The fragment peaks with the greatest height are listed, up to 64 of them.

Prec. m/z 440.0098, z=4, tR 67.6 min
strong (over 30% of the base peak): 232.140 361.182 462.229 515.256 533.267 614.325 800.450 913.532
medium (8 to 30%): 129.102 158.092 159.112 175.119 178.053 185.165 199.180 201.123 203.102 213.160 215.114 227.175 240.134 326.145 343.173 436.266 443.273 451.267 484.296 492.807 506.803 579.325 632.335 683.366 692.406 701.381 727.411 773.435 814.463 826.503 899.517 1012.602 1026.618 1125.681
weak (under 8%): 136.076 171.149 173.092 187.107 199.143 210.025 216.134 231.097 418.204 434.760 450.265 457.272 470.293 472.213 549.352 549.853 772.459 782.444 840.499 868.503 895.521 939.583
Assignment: VSKEKEVVLLVATEGR
Est. probability: 99%
Modified residues: none | Elemental formula: C77H137N21O25 | Precursor error: +0.4 ppm | Matched intensity: 72% | Backbone bonds with an ion: 11 of 15 | Neutral mass: 1756.010 Da
Fragment assignments: 533.267 y(5); 462.229 y(4); 232.140 y(2); 361.182 y(3); 515.256 y(5)-H2O; 800.450 b(7); 614.325 y(6)-H2O; 1012.602 b(9); 175.119 y(1); 899.517 b(8); 158.092 y(1)-NH3; 185.165 VL-CO internal; 727.411 y(7)-H2O; 199.180 LL-CO internal; 632.335 y(6); 701.381 b(6); 213.160 VL internal; 215.114 y(2)-NH3; 227.175 LL internal; 343.173 y(3)-H2O; 506.803 b(9)^2; 1125.681 b(10); 683.366 b(6)-H2O; 159.112 a(2); 203.102 TE-CO internal; 782.444 b(7)-H2O; 173.092 AT internal; 187.107 b(2); 450.265 b(8)^2; 840.499 y(8)-H2O; 171.149 VV-CO internal; 216.134 SK internal; 772.459 a(7); 231.097 TE internal; 199.143 VV internal

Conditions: Sampled organism(s): Homo sapiens. Enzymatic digestion was performed using trypsin. The instrument in this experiment was Q Exactive; ions were fragmented by HCD.